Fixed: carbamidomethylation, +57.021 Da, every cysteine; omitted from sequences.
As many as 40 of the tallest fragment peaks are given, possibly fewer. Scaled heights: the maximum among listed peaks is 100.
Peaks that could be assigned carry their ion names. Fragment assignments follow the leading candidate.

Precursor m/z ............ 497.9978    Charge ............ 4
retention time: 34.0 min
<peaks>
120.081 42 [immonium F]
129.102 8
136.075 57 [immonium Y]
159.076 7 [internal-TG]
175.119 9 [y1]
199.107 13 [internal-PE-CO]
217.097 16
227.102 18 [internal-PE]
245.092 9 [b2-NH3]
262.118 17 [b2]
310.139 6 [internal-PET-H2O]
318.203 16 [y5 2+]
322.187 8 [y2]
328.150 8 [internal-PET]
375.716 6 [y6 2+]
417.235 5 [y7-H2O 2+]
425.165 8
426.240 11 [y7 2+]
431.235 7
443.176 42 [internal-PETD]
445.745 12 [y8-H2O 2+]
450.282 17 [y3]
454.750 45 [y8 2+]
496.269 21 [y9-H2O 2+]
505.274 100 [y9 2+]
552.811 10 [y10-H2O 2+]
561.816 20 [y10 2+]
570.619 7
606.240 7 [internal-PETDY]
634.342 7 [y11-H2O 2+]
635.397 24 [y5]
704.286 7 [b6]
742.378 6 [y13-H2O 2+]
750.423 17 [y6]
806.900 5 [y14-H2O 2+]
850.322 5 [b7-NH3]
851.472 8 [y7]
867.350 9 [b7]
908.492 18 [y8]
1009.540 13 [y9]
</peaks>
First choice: FNPETDYLTGTDGKKFR (99%)
Molecular formula: C89H133N23O29 | Calculated monoisotopic mass: 1987.9640 Da | Share of listed intensity explained: 93% | Source protein: Aconitate hydratase, mitochondrial (ACO2, Q99798) | Location: 507-523

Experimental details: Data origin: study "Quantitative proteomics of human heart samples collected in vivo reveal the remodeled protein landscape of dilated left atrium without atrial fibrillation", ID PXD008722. The sample was prepared from Homo sapiens. The protease used was trypsin. Instrument: Q Exactive; fragmentation: HCD.